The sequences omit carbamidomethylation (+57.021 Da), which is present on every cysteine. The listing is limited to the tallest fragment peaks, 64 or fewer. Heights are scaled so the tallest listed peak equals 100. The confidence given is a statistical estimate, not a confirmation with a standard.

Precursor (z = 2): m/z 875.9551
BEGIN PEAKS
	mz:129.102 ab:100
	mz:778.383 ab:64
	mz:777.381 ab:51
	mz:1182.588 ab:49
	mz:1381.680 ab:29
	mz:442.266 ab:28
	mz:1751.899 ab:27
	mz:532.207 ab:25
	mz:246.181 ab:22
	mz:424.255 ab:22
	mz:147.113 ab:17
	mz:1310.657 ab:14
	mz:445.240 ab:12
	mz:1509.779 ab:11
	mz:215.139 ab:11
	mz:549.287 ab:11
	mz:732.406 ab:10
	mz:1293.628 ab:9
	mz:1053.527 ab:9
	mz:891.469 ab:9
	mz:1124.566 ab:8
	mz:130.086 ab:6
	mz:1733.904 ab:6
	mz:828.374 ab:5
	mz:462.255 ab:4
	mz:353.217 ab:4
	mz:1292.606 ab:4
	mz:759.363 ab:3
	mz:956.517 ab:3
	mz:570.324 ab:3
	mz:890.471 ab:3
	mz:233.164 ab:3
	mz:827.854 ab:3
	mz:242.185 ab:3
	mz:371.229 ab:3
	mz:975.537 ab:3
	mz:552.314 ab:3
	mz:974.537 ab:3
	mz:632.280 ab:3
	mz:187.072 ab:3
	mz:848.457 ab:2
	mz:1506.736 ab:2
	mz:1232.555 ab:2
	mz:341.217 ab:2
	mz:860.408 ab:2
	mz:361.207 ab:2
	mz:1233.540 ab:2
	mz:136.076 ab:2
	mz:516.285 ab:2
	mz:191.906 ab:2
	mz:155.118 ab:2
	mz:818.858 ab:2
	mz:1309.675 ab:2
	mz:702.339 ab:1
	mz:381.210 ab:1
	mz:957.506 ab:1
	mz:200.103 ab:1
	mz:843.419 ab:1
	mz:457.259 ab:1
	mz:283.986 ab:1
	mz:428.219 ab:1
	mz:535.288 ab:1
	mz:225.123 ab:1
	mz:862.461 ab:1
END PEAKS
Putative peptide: ELKAQGAYIPMSTDVK (prob. 99%)
Elemental formula: C77H127N19O25S
Calculated monoisotopic mass: 1749.8971 Da
Precursor mass error: -0.8 ppm
Intensity explained: 54%
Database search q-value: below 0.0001
Protein match: 30S ribosomal protein S26e (rps26e, A0A060HHC6)
Residues: 52-67
Organism: Nitrososphaera viennensis
Precursor neutral mass: 1749.896 Da
Order taken from the database: E1-K3, P10-M11
Labelled peaks:
BEGIN PEAKS
	mz:129.102 ab:100 "y1-H2O"
	mz:778.383 ab:64 "?"
	mz:777.381 ab:51 "y7"
	mz:1182.588 ab:49 "?"
	mz:1381.680 ab:29 "?"
	mz:442.266 ab:28 "b4"
	mz:1751.899 ab:27 "?"
	mz:532.207 ab:25 "PMSTD internal"
	mz:246.181 ab:22 "y2"
	mz:424.255 ab:22 "b4-H2O"
	mz:147.113 ab:17 "y1"
	mz:1310.657 ab:14 "?"
	mz:445.240 ab:12 "?"
	mz:1509.779 ab:11 "?"
	mz:215.139 ab:11 "a2"
	mz:549.287 ab:11 "y5"
	mz:732.406 ab:10 "?"
	mz:1293.628 ab:9 "?"
	mz:1053.527 ab:9 "y9"
	mz:891.469 ab:9 "?"
	mz:1124.566 ab:8 "y10"
	mz:130.086 ab:6 "y1-NH3"
	mz:1733.904 ab:6 "?"
	mz:828.374 ab:5 "?"
	mz:462.255 ab:4 "y4"
	mz:353.217 ab:4 "b3-H2O"
	mz:1292.606 ab:4 "?"
	mz:759.363 ab:3 "y7-H2O"
	mz:956.517 ab:3 "b9-H2O"
	mz:570.324 ab:3 "b5"
	mz:890.471 ab:3 "y8"
	mz:233.164 ab:3 "?"
	mz:827.854 ab:3 "?"
	mz:242.185 ab:3 "?"
	mz:371.229 ab:3 "b3"
	mz:975.537 ab:3 "b9 isotope"
	mz:552.314 ab:3 "b5-H2O"
	mz:974.537 ab:3 "b9"
	mz:632.280 ab:3 "?"
	mz:187.072 ab:3 "?"
	mz:848.457 ab:2 "?"
	mz:1506.736 ab:2 "?"
	mz:1232.555 ab:2 "?"
	mz:341.217 ab:2 "?"
	mz:860.408 ab:2 "?"
	mz:361.207 ab:2 "y3"
	mz:1233.540 ab:2 "?"
	mz:136.076 ab:2 "immonium Y"
	mz:516.285 ab:2 "?"
	mz:191.906 ab:2 "?"
	mz:155.118 ab:2 "?"
	mz:818.858 ab:2 "?"
	mz:1309.675 ab:2 "?"
	mz:702.339 ab:1 "?"
	mz:381.210 ab:1 "?"
	mz:957.506 ab:1 "b9-NH3"
	mz:200.103 ab:1 "?"
	mz:843.419 ab:1 "?"
	mz:457.259 ab:1 "?"
	mz:283.986 ab:1 "?"
	mz:428.219 ab:1 "?"
	mz:535.288 ab:1 "?"
	mz:225.123 ab:1 "b2-H2O"
	mz:862.461 ab:1 "?"
END PEAKS

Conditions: organism=Nitrososphaera viennensis EN76. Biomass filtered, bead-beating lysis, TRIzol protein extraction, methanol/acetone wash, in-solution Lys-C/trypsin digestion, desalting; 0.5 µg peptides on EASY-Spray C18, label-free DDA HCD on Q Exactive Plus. Experimental condition: strain: EN76; material: cells; treatment: copper limitation (TETA chelator); time: 13 days; extract: TRIzol protein extract. Enzyme: trypsin. Mass spectrometer: Q Exactive Plus. Peaks come from MaxQuant's processed lists, in which most multiply charged fragments are given as 1+.